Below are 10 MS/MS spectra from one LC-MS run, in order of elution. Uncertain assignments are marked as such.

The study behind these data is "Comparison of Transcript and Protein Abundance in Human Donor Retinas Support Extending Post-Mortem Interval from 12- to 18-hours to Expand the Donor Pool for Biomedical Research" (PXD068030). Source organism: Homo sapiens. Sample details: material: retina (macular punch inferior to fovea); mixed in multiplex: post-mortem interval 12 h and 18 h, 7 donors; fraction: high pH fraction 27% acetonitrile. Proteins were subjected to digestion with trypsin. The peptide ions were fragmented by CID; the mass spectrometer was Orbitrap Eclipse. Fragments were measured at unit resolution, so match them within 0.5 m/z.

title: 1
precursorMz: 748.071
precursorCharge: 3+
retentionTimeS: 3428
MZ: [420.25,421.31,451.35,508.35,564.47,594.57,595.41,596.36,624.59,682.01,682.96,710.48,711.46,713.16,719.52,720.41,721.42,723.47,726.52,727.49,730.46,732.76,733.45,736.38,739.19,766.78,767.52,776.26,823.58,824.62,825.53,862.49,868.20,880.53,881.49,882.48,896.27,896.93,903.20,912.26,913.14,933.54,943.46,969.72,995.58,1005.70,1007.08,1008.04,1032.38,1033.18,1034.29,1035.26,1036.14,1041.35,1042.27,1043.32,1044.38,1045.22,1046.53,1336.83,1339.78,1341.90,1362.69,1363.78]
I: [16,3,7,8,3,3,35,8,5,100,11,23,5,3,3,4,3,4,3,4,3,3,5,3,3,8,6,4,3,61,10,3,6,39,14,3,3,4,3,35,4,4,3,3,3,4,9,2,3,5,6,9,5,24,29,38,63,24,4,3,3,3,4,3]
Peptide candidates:
1. [TMTpro]-N[Deamidated]RPTSISWDGLDSGK[TMTpro] | 0.98
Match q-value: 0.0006 | Protein: Phosphatidylethanolamine-binding protein 1 (PEBP1, P30086) | Precursor neutral mass: 2241.191 Da | Order not fixed by the main ion series: R2-W8
Peak annotations: b1 at 420.25, b1 M+1 at 421.31, y1 at 451.35, y2 at 508.35, y3 at 595.41, y3 M+1 at 596.36, b8^2+ at 624.59, b9^2+ at 682.01, y4 or b10^2+ at 710.48, b11^2+ at 766.78, y5 at 823.58, b12^2+ at 824.62, y6-18 at 862.49, b13^2+ at 868.20, y6 at 880.53, y6 M+1 at 881.49, y14^2+ at 912.26, y7 at 995.58, b9 at 1362.69

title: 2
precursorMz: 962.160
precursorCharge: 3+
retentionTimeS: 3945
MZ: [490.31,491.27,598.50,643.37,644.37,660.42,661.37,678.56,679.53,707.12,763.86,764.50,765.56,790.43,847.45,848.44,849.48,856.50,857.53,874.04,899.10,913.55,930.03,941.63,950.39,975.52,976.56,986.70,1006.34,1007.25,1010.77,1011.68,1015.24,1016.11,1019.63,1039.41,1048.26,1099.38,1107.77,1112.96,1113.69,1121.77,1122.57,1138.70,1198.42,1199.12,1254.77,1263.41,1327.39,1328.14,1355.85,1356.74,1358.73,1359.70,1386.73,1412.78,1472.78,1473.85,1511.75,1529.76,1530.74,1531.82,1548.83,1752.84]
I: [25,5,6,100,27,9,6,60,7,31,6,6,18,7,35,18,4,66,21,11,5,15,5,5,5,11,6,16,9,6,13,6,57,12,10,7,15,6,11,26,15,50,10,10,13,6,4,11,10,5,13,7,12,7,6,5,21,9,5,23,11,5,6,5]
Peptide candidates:
1. [TMTpro]-GQP[Oxidation]GPVGPQGYNGPP[Oxidation]GLQGFP[Oxidation]GLQGR | 0.65
2. other | 0.35
Precursor neutral mass: 2883.458 Da
Peak annotations: b2 at 490.31, b2 M+1 at 491.27, y6 at 643.37, y6 M+1 at 644.37, b4 at 660.42, y13^2+ at 678.56, y14^2+ at 707.12, y15^2+ at 763.86, b13^2+ at 765.56, y7 at 790.43, y8 at 847.45, y8 M+1 at 848.44, b6 at 856.50, b6 M+1 at 857.53, y17^2+ at 874.04, b16^2+ at 899.10, b7 at 913.55, y9 at 975.52, y9 M+1 at 976.56, y19^2+ at 986.70, b18-18^2+ or b8 at 1010.77, y20^2+ at 1015.24, b18^2+ at 1019.63, b19^2+ at 1048.26, y22^2+ or b20-18^2+ at 1112.96, b20^2+ at 1121.77, b9 at 1138.70, y24^2+ at 1198.42, b23^2+ at 1263.41, b24^2+ at 1327.39, b25^2+ or y13 at 1355.85, b11 at 1358.73, b11 M+1 at 1359.70, y14 at 1412.78, b12 at 1472.78, b12 M+1 at 1473.85, b13-18 at 1511.75, b13 at 1529.76, b13 M+1 at 1530.74

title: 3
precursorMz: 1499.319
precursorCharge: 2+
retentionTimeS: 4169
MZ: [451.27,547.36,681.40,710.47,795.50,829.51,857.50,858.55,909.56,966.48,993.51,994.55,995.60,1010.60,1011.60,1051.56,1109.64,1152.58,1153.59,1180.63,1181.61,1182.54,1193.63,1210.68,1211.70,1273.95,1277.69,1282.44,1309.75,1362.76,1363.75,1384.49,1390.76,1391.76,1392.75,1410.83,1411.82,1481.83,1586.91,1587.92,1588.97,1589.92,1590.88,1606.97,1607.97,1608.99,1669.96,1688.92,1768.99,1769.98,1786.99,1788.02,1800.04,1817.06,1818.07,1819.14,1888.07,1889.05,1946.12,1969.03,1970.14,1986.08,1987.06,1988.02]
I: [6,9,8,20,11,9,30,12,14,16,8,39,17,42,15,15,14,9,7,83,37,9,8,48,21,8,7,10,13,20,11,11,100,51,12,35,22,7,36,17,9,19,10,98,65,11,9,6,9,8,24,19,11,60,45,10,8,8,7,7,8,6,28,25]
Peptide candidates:
1. [TMTpro]-EIYFHGEPIPVTVTVTNNTEK[TMTpro] as its M+1 isotope | 0.99
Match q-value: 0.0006 | Protein: S-arrestin (SAG, P10523) | Precursor neutral mass: 2996.623 Da (M+1 peak) | Order not fixed by the main ion series: P10-V11, T19-E20
Peak annotations: y1 at 451.27, b2 at 547.36, y3 at 681.40, b3 at 710.47, y4 at 795.50, a4 at 829.51, b4 at 857.50, b4 M+1 at 858.55, y5 at 909.56, a5 at 966.48, y6-17 at 993.51, b5 at 994.55, b5 M+1 at 995.60, y6 at 1010.60, y6 M+1 at 1011.60, b6 at 1051.56, y7 at 1109.64, a7 at 1152.58, b7 at 1180.63, b7 M+1 at 1181.61, y8-17 at 1193.63, y8 at 1210.68, y8 M+1 at 1211.70, b8 at 1277.69, y20^2+ at 1282.44, y9 at 1309.75, a9 at 1362.76, b9 at 1390.76, b9 M+1 at 1391.76, y10 at 1410.83, y10 M+1 at 1411.82, b11 at 1586.91, b11 M+1 at 1587.92, y12-17 at 1589.92, y12-17 M+1 at 1590.88, y12 at 1606.97, y12 M+1 at 1607.97, b12-18 at 1669.96, b13-18 at 1768.99, b13-18 M+1 at 1769.98, b13 at 1786.99, b13 M+1 at 1788.02, y14-17 at 1800.04, y14 at 1817.06, y14 M+1 at 1818.07, b14 at 1888.07, b14 M+1 at 1889.05, y15 at 1946.12, b15-18 at 1969.03, b15-18 M+1 at 1970.14, y16-17 at 1986.08, b15 at 1987.06, b15 M+1 at 1988.02

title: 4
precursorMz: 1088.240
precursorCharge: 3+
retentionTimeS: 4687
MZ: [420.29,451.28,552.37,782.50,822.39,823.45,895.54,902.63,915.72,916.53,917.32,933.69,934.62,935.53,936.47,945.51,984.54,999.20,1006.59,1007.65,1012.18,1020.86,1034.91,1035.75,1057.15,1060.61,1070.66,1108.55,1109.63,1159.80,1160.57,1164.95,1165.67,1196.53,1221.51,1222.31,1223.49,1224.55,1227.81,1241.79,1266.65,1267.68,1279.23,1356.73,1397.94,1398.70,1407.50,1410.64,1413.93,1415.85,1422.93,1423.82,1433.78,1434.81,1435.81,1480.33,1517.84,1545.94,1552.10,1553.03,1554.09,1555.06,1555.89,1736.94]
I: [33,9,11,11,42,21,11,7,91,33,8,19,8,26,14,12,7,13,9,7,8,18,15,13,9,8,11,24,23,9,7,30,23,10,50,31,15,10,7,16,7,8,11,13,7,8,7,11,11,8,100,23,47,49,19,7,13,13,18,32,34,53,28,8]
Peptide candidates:
1. [TMTpro]-N[Deamidated]GTEDLPYAMK[TMTpro]PIDYYTETK[TMTpro] | 0.90
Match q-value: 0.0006 | Protein: Sterol-4-alpha-carboxylate 3-dehydrogenase, decarboxylating (NSDHL, Q15738) | Precursor neutral mass: 3261.698 Da | Order not fixed by the main ion series: G2-D5, P7-Y8, P12-I13, T17-E18
Peak annotations: b1 at 420.29, y1 at 451.28, y2 at 552.37, y4 at 782.50, b5 at 822.39, b5 M+1 at 823.45, b11^2+ at 915.72, y10^2+ at 933.69, b6 at 935.53, b6 M+1 at 936.47, y5 at 945.51, y11^2+ at 999.20, b13^2+ at 1020.86, y12^2+ at 1034.91, y6 at 1108.55, b15^2+ at 1159.80, y14^2+ at 1164.95, y15^2+ at 1221.51, b9 at 1266.65, b19-18^2+ at 1397.94, y9-18 at 1415.85, y9 at 1433.78, y9 M+1 at 1434.81

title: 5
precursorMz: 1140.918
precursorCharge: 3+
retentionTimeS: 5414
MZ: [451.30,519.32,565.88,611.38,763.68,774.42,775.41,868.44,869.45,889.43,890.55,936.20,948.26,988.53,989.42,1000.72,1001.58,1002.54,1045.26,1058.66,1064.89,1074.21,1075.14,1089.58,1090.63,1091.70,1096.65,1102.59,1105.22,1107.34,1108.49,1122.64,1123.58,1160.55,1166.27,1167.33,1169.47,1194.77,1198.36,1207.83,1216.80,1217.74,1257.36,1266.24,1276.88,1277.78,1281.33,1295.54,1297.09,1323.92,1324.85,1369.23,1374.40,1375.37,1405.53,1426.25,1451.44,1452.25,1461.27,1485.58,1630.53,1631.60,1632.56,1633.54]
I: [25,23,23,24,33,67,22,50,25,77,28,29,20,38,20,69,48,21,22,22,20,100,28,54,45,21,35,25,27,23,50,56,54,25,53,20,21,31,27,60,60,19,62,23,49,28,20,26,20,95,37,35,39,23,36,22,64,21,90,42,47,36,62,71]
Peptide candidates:
1. [TMTpro]-VDAYDRPELSLGSYEFLATVDYC[Carbamidomethyl]K[TMTpro] as its M+1 isotope | 0.99
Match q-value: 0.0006 | Protein: Protein transport protein Sec24C (SEC24C, P53992) | Precursor neutral mass: 3419.732 Da (M+1 peak) | Order not fixed by the main ion series: V1-D2, A3-D5, R6-Y14
Peak annotations: y1 at 451.30, b2 at 519.32, y2 at 611.38, y3 at 774.42, y3 M+1 at 775.41, b5 at 868.44, b5 M+1 at 869.45, y4 at 889.43, y4 M+1 at 890.55, b14^2+ at 936.20, y5 at 988.53, y5 M+1 at 989.42, b15^2+ at 1000.72, b16^2+ at 1074.21, y6 at 1089.58, y6 M+1 at 1090.63, y7 at 1160.55, b18^2+ at 1166.27, b19^2+ at 1216.80, b20^2+ at 1266.24, y19^2+ at 1276.88, b21^2+ at 1323.92, b22^2+ at 1405.53, y22^2+ at 1451.44, b23^2+ at 1485.58

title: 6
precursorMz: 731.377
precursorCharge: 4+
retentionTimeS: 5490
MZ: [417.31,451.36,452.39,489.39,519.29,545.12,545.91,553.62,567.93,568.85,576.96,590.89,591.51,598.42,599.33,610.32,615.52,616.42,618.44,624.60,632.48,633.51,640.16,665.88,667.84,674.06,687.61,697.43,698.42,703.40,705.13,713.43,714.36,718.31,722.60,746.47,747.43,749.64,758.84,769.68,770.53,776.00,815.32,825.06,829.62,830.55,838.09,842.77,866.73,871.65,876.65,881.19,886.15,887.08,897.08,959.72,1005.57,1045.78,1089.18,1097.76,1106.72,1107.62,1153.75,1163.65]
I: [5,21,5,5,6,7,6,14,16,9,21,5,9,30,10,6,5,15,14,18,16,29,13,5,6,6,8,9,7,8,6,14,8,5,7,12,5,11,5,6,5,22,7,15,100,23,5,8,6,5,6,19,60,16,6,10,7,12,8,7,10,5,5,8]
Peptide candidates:
1. [TMTpro]-VDLNSN[Deamidated]GFIC[Carbamidomethyl]DYELHELFK[TMTpro] | 0.95
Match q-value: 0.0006 | Protein: Plastin-3 (PLS3, P13797) | Precursor neutral mass: 2921.479 Da | Order not fixed by the main ion series: V1-D2, N6-G7, D11-E16
Peak annotations: y1 at 451.36, y1 M+1 at 452.39, b2 at 519.29, y10^3+ at 553.62, y2 at 598.42, y2 M+1 at 599.33, b9-18^2+ at 624.60, b3 at 632.48, b9^2+ at 633.51, y12^3+ at 640.16, y14^3+ at 697.43, b10^2+ at 713.43, b4 at 746.47, b4 M+1 at 747.43, y9^2+ at 749.64, y10^2+ at 829.62, y11^2+ at 886.15, y12^2+ at 959.72, b7 at 1005.57, y14^2+ at 1045.78, y15^2+ at 1089.18, b16^2+ at 1106.72

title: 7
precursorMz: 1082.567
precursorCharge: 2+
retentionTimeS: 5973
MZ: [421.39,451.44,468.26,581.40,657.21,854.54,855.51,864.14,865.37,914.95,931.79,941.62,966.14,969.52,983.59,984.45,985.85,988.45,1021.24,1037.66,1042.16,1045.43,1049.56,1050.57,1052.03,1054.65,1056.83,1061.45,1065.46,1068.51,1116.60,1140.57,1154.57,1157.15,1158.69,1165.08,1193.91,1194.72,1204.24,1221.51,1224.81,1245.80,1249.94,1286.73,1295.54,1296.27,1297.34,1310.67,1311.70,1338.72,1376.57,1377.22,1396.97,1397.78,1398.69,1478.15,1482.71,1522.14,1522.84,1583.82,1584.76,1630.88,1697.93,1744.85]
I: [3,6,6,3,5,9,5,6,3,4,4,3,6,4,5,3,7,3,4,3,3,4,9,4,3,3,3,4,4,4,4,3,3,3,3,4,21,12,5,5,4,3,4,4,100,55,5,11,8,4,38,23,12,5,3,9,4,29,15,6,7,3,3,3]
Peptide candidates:
1. [TMTpro]-YITGDQ[Deamidated]LGALYQDFVR | 0.75
2. other | 0.25
Precursor neutral mass: 2163.119 Da
Peak annotations: y3 at 421.39, b1 at 468.26, b2 at 581.40, b5 at 854.54, b5 M+1 at 855.51, b6 at 983.59, b6 M+1 at 984.45, b9 at 1224.81, y11 at 1310.67, y11 M+1 at 1311.70, y14 at 1583.82, y14 M+1 at 1584.76

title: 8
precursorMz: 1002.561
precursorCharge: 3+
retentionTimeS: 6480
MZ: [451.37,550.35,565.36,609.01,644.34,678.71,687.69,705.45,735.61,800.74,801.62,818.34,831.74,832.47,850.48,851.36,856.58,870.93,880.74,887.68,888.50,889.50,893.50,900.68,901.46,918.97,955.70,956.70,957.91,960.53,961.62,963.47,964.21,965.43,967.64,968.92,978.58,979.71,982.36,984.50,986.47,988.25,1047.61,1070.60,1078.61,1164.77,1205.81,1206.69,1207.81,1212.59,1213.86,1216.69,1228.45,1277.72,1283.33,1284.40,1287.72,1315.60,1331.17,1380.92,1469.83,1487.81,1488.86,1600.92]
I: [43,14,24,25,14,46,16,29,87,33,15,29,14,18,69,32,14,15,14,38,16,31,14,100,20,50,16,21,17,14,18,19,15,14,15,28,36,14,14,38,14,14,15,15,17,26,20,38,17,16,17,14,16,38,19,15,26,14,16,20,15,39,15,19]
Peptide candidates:
1. [TMTpro]-ASELPVSEVASILQADLQN[Deamidated]GLNK[TMTpro] | 0.98
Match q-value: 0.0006 | Protein: Calcium-transporting ATPase type 2C member 1 (ATP2C1, P98194) | Precursor neutral mass: 3004.661 Da | Order not fixed by the main ion series: S2-L4, P5-V9, S11-I12, D16-L17, N19-G20
Peak annotations: y1 at 451.37, y2 at 565.36, b4 at 705.45, y4 or b12-18^2+ at 735.61, b13^2+ at 800.74, y5-18 at 832.47, y5 at 850.48, y5 M+1 at 851.36, b15^2+ at 900.68, y6-18 at 960.53, y6 at 978.58, y6 M+1 at 979.71, b18^2+ at 1078.61, b20^2+ at 1164.77, y8 at 1206.69, b9 at 1216.69, y9 at 1277.72, b10 at 1287.72, y22^2+ at 1315.60, b12-18 at 1469.83, b12 at 1487.81, b12 M+1 at 1488.86, b13 at 1600.92

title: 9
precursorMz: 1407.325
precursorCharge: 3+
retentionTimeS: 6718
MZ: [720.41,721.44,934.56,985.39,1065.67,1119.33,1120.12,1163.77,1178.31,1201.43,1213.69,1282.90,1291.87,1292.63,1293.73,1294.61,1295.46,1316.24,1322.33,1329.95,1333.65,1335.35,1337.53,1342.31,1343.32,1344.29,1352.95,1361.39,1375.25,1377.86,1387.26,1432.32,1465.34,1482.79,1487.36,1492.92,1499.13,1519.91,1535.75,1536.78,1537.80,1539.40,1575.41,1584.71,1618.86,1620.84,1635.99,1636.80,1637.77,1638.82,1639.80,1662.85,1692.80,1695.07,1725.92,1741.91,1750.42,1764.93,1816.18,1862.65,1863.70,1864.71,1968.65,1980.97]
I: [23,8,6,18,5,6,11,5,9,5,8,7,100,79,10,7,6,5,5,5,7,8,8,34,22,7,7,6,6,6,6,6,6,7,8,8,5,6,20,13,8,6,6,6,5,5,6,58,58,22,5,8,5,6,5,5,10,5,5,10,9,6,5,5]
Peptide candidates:
1. [TMTpro]-TNPSMMIDDLLTPC[Carbamidomethyl]SPGDPGAMEMTWMDVPGDK[TMTpro] as its M+2 isotope | 0.90
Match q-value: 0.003 | Protein: Vacuolar protein sorting-associated protein 4A (VPS4A, Q9UN37) | Precursor neutral mass: 4218.953 Da (M+2 peak) | Order not fixed by the main ion series: T1-L11, P13-S15, P16-D18, P19-W26, D28-V29, P30-K33
Peak annotations: y4 at 720.41, y4 M+1 at 721.44, y6 at 934.56, y15^2+ at 985.39, y7 at 1065.67, y21^2+ at 1291.87, y22^2+ at 1342.31, b11 at 1535.75, b11 M+1 at 1536.78, b12-18 at 1618.86, b12 at 1636.80, b12 M+1 at 1637.77, y12-18 at 1725.92, b15 at 1980.97

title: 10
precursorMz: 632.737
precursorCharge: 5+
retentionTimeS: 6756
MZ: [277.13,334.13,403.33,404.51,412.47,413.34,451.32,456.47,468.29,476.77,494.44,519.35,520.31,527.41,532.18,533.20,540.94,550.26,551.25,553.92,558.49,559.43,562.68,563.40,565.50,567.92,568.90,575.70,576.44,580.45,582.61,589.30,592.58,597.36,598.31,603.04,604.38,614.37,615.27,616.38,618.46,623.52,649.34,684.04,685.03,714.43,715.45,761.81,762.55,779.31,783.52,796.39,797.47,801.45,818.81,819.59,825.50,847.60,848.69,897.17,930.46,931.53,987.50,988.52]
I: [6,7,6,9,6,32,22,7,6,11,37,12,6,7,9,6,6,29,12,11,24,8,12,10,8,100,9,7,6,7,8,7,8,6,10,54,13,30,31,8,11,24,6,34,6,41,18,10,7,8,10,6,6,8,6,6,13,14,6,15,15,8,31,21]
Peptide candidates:
1. [TMTpro]-SAC[Carbamidomethyl]SLESNLEGLAGVLEADLPNYK[TMTpro] as its M+1 isotope | 0.90
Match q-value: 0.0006 | Protein: Nuclear cap-binding protein subunit 1 (NCBP1, Q09161) | Precursor neutral mass: 3158.649 Da (M+1 peak) | Order not fixed by the main ion series: S1-C3, S4-L12, A13-G14, L16-A18, D19-L20, P21-N22
Peak annotations: y4^2+ at 413.34, y1 at 451.32, y6^2+ at 527.41, y2-17 at 597.36, y2 at 614.37, b3 at 623.52, y9^2+ at 684.04, b12^2+ at 783.52, y12^2+ at 797.47, y4 at 825.50, b14^2+ at 847.60, b15^2+ at 897.17